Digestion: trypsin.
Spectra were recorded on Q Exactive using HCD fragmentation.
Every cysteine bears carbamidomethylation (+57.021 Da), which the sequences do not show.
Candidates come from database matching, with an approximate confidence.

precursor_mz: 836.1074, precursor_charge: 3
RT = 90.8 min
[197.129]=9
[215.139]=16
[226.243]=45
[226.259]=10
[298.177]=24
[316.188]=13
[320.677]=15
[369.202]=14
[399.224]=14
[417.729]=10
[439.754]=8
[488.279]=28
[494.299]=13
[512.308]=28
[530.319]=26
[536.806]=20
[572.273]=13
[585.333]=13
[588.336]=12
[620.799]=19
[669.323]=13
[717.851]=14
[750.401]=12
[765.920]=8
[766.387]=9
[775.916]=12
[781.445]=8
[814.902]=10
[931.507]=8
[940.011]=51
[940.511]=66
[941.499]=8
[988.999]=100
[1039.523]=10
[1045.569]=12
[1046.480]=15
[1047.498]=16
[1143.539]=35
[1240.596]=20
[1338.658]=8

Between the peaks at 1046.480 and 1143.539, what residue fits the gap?
The step is 97.059; proline (P) has residue mass 97.053 and matches it.

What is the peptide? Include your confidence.
LTTLTPPGPPPPPPPPPPS(+79.97)PTTAAK
P(correct): 0.98
Not ruled out: n/a

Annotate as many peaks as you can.
197.129 -> b2-H2O, 215.139 -> b2, 298.177 -> b3-H2O, 316.188 -> b3, 512.308 -> b5-H2O, 530.319 -> b5, 572.273 -> y11++, 588.336 -> y6, 620.799 -> y12++, 669.323 -> y13++, 717.851 -> y14++, 765.920 -> y16-H3PO4++, 766.387 -> y15++, 781.445 -> b8, 814.902 -> y16++, 940.011 -> y20-H3PO4++, 940.511 -> y20-H3PO4++ 13C, 988.999 -> y20++, 1039.523 -> y21++, 1045.569 -> y11-H3PO4, 1046.480 -> y10, 1143.539 -> y11, 1240.596 -> y12

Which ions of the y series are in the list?
y6, y10, y11, y12, y13, y14, y15, y16, y20 and y21.

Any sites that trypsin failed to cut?
None were missed.

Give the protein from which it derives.
HVA22-like protein h (HVA22H, Q8LEM6), residues 229 to 253.